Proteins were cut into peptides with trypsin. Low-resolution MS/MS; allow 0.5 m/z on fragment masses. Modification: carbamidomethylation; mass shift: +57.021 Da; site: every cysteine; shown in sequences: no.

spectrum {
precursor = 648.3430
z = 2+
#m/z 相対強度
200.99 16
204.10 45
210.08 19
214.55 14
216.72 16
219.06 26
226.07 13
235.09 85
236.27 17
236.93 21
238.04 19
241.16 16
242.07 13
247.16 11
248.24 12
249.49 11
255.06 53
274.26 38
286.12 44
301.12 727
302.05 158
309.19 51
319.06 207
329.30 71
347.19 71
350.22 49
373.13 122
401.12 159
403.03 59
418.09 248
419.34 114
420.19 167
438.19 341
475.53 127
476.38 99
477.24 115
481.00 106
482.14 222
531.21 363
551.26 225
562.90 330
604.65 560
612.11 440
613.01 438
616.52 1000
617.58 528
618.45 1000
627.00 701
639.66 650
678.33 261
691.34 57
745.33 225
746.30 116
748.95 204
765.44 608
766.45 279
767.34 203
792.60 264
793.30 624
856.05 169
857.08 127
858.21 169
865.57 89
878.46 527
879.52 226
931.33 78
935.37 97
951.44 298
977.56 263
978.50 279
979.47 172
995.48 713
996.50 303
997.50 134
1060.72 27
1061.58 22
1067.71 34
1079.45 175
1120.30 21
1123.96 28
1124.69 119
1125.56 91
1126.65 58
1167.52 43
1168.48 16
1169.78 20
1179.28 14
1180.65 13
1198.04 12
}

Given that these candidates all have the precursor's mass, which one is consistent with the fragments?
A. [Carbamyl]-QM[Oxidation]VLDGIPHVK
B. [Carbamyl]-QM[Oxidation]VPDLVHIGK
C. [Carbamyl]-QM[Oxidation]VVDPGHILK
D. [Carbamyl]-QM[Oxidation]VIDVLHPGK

Chosen: D ([Carbamyl]-QM[Oxidation]VIDVLHPGK).

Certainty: 0.90
Marked peaks: 204.10 y2; 301.12 y3; 438.19 y4; 551.26 y5; 765.44 y7; 878.46 y8; 977.56 y9; 1124.69 y10; 562.90 y10^2; 319.06 b2; 418.09 b3; 531.21 b4; 745.33 b6; 995.48 b8; 420.19 y4-H2O; 401.12 b3-NH3; 978.50 b8-NH3; 639.66 parent-H2O^2; 746.30 b6 iso1; 766.45 y7 iso1; 879.52 y8 iso1; 979.47 b8-NH3 iso1; 996.50 b8 iso1; 1125.56 y10 iso1